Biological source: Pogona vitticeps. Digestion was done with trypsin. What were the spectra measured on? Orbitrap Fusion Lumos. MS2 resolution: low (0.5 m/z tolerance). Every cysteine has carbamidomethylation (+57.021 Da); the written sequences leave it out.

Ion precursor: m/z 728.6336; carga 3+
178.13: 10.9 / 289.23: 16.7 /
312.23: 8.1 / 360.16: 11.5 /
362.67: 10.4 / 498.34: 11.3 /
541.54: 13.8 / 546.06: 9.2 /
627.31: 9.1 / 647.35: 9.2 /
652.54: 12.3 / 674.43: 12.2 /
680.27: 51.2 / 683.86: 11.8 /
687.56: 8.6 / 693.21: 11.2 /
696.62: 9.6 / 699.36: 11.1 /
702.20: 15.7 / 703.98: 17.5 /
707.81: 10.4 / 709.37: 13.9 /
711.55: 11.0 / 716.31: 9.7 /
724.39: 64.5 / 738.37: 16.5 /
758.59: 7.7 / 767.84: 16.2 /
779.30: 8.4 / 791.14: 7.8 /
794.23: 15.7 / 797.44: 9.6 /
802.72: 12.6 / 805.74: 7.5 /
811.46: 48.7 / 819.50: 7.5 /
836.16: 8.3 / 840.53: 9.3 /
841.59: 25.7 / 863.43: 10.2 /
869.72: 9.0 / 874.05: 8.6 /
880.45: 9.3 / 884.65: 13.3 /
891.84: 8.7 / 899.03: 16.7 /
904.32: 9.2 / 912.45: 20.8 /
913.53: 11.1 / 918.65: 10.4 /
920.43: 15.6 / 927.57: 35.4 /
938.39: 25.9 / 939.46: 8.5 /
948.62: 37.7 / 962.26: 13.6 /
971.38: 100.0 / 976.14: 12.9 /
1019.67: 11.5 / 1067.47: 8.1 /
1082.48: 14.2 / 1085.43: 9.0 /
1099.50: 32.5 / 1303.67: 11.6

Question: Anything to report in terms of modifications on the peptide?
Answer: No modifications to list.

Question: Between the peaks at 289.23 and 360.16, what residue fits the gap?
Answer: The observed gap, 70.93, agrees with the residue mass of alanine (A), 71.04.

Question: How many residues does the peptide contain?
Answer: It has 19 residues.

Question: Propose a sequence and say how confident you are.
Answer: CQAGYEGDGFQCSPESVHR
Probability correct: 0.99

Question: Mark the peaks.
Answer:
312.23 y2
498.34 y4
627.31 y5
724.39 y6
811.46 y7
971.38 y8
1099.50 y9
1303.67 y11
652.54 y11 2+
884.65 y15 2+
948.62 y17 2+
289.23 b2
360.16 b3
709.37 b6
938.39 b9
1085.43 b10
687.56 b12 2+
779.30 b14 2+
1082.48 y9-NH3
863.43 b8-H2O
1067.47 b10-H2O
738.37 y13 2+ or a7
939.46 b9 iso1

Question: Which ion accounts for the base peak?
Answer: m/z 971.38 corresponds to y8, i.e. the last 8 residues (CSPESVHR), charge 1+.

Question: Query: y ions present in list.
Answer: y2, y4, y5, y6, y7, y8, y9, y11, y15 and y17.